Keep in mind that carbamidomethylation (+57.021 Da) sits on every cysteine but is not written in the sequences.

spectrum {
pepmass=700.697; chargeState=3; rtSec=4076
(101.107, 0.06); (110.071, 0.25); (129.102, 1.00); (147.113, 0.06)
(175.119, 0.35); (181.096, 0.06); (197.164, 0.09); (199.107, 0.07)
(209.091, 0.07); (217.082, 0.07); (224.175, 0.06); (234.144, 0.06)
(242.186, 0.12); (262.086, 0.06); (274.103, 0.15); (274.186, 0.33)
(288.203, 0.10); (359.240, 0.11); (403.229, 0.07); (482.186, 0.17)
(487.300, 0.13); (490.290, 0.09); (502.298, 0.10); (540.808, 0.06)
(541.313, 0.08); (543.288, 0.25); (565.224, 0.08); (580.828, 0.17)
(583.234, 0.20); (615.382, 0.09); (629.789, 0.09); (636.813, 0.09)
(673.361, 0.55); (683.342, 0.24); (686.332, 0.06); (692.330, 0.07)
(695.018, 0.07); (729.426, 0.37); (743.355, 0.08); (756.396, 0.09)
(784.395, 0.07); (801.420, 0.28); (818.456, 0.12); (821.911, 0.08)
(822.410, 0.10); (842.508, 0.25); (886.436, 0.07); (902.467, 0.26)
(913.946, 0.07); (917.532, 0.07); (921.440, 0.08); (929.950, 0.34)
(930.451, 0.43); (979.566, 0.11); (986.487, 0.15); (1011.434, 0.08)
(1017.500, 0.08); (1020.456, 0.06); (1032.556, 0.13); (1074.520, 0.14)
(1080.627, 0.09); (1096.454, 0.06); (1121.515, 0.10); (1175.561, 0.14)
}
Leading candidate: KLSEMTNSETHLNIVEVR
Est. probability: 0.99
Modified residues: none; Elemental formula: C88H150N26O31S; Bond coverage: 14 of 17; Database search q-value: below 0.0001; Protein's organism: Rhizobium johnstonii; Measured neutral mass: 2099.069 Da; Order not fixed by the main ion series: T6-E9
Annotation:
* 101.107 = a1
* 110.071 = immonium H
* 175.119 = y1
* 224.175 = b2-H2O
* 242.186 = b2
* 274.186 = y2
* 403.229 = y3
* 490.290 = y8++
* 502.298 = y4
* 540.808 = y9++
* 541.313 = y9++ isotope
* 615.382 = y5
* 629.789 = b11++
* 686.332 = b12++
* 695.018 = precursor-NH3+++
* 729.426 = y6
* 743.355 = b13++
* 756.396 = y13++
* 821.911 = y14++
* 822.410 = y14++ isotope
* 842.508 = y7
* 886.436 = y15++
* 913.946 = b16++
* 921.440 = y16-NH3++
* 929.950 = y16++
* 930.451 = y16++ isotope
* 979.566 = y8
* 986.487 = y17++
* 1020.456 = b9
* 1080.627 = y9
* 1121.515 = b10

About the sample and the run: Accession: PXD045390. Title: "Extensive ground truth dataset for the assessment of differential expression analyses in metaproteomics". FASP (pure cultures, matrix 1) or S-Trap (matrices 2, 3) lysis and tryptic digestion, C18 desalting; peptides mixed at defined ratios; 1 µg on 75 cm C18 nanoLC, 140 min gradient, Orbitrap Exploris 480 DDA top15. Digestion of the proteins employed trypsin. The measurements used Orbitrap Exploris 480 as the mass spectrometer and HCD for fragmentation.